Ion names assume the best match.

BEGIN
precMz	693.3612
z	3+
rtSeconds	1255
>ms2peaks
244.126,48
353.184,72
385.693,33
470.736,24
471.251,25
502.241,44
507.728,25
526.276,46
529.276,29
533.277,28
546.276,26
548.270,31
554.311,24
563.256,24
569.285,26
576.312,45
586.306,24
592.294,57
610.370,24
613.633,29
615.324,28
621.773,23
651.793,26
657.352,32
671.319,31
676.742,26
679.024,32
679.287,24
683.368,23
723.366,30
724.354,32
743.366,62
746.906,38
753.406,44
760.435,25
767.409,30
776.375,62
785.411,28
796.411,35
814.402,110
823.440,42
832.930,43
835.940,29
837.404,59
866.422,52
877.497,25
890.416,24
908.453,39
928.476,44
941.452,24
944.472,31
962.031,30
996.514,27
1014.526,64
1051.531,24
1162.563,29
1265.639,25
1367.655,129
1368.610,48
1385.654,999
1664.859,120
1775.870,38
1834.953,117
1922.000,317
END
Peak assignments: y7 at 866.422 | y9 at 1051.531 | y9++ at 526.276 | y11 at 1265.639 | y13++ at 746.906 | y15 at 1664.859 | y15++ at 832.930 | y17 at 1834.953 | y18 at 1922.000 | b2 at 244.126 | b5 at 471.251 | b9 at 928.476 | b8-NH3 at 796.411 | b17-NH3++ at 908.453
Proposed sequence: (+57.02)-VSGLGDKVDVGKDQEFTVK
How sure: leaning, 75%

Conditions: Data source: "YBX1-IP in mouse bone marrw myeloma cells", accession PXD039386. The sample was sourced from Mus musculus. Proteins interacting with YBX1 were immunoprecipitated from total lysate of mouse bone marrow myeloma cells using a YBX1 antibody and identified by mass spectrometry. Conditions of this sample: material: bone marrow myeloma cells; treatment: immunoprecipitation with anti-YBX1 antibody; extract: YBX1 immunoprecipitate, in-gel trypsin digest. Digestion: trypsin. Instrument: Q Exactive HF; fragmentation: CID.